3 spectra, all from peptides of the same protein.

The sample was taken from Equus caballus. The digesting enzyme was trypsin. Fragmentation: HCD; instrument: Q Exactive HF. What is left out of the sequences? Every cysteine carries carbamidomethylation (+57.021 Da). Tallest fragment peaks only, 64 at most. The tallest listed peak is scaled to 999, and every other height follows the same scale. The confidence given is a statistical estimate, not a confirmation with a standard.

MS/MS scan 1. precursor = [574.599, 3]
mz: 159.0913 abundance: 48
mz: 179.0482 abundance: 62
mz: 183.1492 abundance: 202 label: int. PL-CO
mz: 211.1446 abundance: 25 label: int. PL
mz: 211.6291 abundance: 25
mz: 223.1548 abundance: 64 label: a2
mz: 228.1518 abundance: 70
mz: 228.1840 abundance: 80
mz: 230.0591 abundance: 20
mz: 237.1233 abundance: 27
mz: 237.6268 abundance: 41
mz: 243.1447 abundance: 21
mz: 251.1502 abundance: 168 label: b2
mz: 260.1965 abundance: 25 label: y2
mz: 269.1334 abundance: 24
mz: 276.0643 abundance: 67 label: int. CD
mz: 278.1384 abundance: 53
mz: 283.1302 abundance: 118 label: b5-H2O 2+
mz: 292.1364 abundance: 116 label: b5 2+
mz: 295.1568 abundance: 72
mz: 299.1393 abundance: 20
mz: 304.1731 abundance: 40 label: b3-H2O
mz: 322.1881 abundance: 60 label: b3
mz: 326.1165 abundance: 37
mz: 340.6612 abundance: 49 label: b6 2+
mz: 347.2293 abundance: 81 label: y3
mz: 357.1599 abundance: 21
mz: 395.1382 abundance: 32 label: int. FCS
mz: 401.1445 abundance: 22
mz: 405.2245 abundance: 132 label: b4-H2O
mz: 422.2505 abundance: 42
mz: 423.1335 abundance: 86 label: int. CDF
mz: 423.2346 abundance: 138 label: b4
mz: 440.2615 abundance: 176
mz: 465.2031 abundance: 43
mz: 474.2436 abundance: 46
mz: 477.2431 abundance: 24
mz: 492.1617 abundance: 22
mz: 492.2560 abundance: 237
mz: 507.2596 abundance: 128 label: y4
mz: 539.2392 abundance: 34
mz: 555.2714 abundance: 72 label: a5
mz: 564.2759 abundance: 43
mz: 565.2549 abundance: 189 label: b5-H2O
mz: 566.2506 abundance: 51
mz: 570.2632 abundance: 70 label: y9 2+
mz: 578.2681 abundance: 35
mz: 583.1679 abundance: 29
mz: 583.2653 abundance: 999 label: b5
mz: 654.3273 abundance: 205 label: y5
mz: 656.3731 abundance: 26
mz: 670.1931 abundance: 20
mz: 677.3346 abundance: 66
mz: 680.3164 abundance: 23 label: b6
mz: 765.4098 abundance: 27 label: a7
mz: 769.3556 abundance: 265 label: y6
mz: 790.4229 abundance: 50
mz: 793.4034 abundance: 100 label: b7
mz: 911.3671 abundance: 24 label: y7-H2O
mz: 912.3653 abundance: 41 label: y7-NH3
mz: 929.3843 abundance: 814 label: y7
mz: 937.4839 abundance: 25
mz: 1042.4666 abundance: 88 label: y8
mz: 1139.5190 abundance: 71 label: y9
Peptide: HLATCPLCDFCSLK [99%]
Likely also present: HNPTGAVLFMGQINKP, charge 3, m/z 575.30; its peaks: 578.27 [b6], 656.37 [y6], 677.33 [b7], 790.42 [b8], 937.48 [b9]

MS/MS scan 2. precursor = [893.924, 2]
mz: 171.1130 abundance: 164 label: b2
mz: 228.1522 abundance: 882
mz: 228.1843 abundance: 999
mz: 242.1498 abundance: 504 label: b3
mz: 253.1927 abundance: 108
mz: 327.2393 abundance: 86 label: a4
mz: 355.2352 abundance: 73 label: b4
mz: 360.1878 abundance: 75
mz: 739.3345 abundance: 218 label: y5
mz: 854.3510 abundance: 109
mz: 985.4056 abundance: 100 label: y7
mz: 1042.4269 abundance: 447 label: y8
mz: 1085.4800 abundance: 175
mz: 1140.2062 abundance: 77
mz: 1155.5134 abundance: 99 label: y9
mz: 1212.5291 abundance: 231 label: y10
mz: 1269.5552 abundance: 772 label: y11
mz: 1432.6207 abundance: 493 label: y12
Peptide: GLALYGGLGMDFWCAR [99%]

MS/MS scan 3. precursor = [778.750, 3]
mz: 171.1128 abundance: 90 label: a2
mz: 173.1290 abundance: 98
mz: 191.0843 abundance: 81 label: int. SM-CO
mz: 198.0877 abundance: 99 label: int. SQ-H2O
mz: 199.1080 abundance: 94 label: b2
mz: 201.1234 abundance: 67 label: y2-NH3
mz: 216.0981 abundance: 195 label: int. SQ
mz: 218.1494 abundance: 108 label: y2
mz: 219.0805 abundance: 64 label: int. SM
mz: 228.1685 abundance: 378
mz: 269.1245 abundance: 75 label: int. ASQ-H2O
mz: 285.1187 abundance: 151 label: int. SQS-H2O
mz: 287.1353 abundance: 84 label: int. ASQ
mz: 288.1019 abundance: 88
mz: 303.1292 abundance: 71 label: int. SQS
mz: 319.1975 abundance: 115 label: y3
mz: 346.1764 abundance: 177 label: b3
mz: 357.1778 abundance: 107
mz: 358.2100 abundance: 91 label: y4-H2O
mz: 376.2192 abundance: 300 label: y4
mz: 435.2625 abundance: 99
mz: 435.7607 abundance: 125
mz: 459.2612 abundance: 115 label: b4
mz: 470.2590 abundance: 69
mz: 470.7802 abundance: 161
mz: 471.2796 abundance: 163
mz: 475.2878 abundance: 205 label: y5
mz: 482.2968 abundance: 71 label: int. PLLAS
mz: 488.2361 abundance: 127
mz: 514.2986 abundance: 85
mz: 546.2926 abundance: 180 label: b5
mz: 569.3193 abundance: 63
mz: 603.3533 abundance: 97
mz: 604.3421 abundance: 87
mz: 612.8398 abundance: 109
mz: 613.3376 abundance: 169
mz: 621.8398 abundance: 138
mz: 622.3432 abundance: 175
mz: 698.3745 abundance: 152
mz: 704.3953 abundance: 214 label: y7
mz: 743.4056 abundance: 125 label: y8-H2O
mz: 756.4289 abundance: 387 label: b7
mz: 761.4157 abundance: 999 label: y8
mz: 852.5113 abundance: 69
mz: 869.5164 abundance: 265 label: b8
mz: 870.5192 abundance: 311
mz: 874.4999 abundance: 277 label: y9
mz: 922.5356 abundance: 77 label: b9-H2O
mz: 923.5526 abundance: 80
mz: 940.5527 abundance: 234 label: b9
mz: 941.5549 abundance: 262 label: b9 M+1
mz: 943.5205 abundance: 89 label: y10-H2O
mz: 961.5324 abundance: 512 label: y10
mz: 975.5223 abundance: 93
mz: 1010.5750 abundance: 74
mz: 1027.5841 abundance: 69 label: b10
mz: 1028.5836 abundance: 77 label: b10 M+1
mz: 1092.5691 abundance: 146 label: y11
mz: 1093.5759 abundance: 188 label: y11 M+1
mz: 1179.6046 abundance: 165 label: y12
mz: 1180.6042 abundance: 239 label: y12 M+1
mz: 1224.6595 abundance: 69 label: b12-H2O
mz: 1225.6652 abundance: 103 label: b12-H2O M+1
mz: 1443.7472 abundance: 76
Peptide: TPFISPLLASQSMSIGTQVGTAK [99%]

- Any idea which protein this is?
  Acrosin-binding protein (ACRBP, A0A9L0R2I4).

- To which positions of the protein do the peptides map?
  HLATCPLCDFCSLK (501-514), TPFISPLLASQSMSIGTQVGTAK (535-557), GLALYGGLGMDFWCAR (563-578).

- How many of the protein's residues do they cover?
  Together they cover 53 out of 676 residues (8%).